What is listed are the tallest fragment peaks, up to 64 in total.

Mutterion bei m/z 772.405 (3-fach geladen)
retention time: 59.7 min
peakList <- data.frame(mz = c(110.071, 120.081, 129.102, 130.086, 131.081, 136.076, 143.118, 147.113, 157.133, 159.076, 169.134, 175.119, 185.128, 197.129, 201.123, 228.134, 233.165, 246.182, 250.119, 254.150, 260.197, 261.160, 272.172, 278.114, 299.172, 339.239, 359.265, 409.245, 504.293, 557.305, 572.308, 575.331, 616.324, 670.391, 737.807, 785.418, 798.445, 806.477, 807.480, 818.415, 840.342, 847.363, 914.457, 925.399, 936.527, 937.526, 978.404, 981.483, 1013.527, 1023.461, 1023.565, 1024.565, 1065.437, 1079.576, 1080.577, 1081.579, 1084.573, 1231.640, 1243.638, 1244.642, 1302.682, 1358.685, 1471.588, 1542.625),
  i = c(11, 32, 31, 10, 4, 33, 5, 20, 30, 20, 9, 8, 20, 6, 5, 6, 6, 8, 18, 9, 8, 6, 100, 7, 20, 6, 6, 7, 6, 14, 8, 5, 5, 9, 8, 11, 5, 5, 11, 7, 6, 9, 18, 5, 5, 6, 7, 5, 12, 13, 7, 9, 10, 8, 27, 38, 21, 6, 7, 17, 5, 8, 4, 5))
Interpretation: KVGVQQGTTGQFAVEDLGIDPR
P(correct): 0.90
PTMs: none
Chemical formula: C100H163N29O34
Theoretical neutral mass: 2314.1917 Da
Matched intensity: 31%
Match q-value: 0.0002
Residues the ladder does not order: K1-T8, T9-Q11, G18-D20
Peak annotations: 120.081 immonium F, 175.119 y1, 272.172 y2, 557.305 y5, 616.324 b12++, 670.391 y6, 785.418 y7, 798.445 b8, 914.457 y8, 1013.527 y9, 1084.573 b11, 1231.640 b12, 1302.682 b13
Further peaks fit a co-eluting peptide: ALNYGSEGYNIVLK [z=2] - 147.113 y1, 185.128 b2, 260.197 y2, 299.172 b3, 359.265 y3, 806.477 y7, 1079.576 y10

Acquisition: The protein sample was treated with trypsin for digestion. The mass spectrometer used was Orbitrap Exploris 480, with HCD as the fragmentation method.